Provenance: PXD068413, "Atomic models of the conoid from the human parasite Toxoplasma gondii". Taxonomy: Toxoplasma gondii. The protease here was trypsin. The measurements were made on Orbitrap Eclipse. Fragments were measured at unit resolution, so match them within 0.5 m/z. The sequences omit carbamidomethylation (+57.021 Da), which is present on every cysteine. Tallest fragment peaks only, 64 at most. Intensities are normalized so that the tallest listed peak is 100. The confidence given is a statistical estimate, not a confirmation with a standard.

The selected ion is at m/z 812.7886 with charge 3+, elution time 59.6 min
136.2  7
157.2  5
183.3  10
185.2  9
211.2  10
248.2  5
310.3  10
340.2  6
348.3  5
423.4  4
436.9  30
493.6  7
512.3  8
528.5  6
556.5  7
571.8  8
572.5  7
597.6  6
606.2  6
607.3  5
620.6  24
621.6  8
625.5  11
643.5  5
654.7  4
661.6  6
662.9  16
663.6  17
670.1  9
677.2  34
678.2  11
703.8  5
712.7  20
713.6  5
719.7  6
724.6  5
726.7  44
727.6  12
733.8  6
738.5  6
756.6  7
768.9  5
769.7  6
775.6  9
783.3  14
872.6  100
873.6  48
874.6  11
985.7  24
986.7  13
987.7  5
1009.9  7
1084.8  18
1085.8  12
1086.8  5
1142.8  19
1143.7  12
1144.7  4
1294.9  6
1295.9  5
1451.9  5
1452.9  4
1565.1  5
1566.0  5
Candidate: IAYAHSLKEEPIVIPNQTAITK
Reliability: 99%
Other contenders: nothing close
PTMs: none | Molecular formula: C111H182N28O33 | Precursor mass error: +0.6 ppm | Matched intensity: 71% | Protein match: SPFH domain / Band 7 family protein (TGME49_222210, S8GU03) | Position in protein: 184-205 | Organism: Toxoplasma gondii | Observed mass: 2435.344 Da | Residues whose order the peaks leave open: I1-A2, S6-L7, K8-E9, Q17-I20, T21-K22
Interpreted peaks:
136.2  7 (imm Y)
157.2  5 (a2)
183.3  10 (n/a)
185.2  9 (b2)
211.2  10 (n/a)
248.2  5 (y2)
310.3  10 (n/a)
340.2  6 (n/a)
348.3  5 (b3)
423.4  4 (n/a)
436.9  30 (y8^2)
493.6  7 (y9^2)
512.3  8 (n/a)
528.5  6 (a5)
556.5  7 (b5)
571.8  8 (n/a)
572.5  7 (n/a)
597.6  6 (n/a)
606.2  6 (n/a)
607.3  5 (n/a)
620.6  24 (b11^2)
621.6  8 (n/a)
625.5  11 (b6-H2O)
643.5  5 (n/a)
654.7  4 (n/a)
661.6  6 (y6)
662.9  16 (n/a)
663.6  17 (n/a)
670.1  9 (n/a)
677.2  34 (b12^2)
678.2  11 (n/a)
703.8  5 (n/a)
712.7  20 (y13^2)
713.6  5 (n/a)
719.7  6 (n/a)
724.6  5 (n/a)
726.7  44 (b13^2)
727.6  12 (n/a)
733.8  6 (n/a)
738.5  6 (b7-H2O)
756.6  7 (b7)
768.9  5 (n/a)
769.7  6 (n/a)
775.6  9 (y7)
783.3  14 (b14^2)
872.6  100 (y8)
873.6  48 (y8+i)
874.6  11 (n/a)
985.7  24 (y9)
986.7  13 (y9+i)
987.7  5 (n/a)
1009.9  7 (y18^2)
1084.8  18 (y10)
1085.8  12 (y10+i)
1086.8  5 (n/a)
1142.8  19 (b10)
1143.7  12 (b10+i)
1144.7  4 (n/a)
1294.9  6 (y12)
1295.9  5 (y12+i)
1451.9  5 (b13)
1452.9  4 (b13+i)
1565.1  5 (b14)
1566.0  5 (b14+i)